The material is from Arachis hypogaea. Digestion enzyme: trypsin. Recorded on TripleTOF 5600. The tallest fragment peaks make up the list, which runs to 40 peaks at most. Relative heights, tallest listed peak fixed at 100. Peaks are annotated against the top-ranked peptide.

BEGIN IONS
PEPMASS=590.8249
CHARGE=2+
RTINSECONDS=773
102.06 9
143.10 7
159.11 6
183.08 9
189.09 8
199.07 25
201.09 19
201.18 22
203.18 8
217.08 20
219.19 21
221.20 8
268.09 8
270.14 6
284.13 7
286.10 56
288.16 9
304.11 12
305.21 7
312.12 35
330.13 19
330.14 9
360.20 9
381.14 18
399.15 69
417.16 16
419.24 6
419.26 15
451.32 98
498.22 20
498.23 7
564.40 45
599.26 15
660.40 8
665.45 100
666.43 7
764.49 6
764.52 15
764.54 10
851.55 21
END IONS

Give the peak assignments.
{"451.32": "y1", "564.40": "y2", "665.45": "y3", "764.52": "y4", "851.55": "y5", "201.09": "b2", "330.13": "b3", "417.16": "b4", "183.08": "b2-H2O", "312.12": "b3-H2O", "399.15": "b4-H2O", "498.22": "b5-H2O", "599.26": "b6-H2O", "189.09": "int(SE-CO)", "199.07": "int(SE-H2O)", "217.08": "int(SE)", "270.14": "int(SVT-H2O)", "286.10": "int(SES-H2O)", "288.16": "int(SVT)", "304.11": "int(SES)"}

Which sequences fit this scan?
[+42.0106]-ASESVTLK[+304.2054], high, 99%

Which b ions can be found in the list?
b2, b3 and b4.

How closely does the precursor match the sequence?
The computed m/z is 590.8400; the error is therefore -25.5 ppm.

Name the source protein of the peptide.
SCP2 domain-containing protein (Ahy_B06g086022, A0A444YWH7), residues 2 to 9.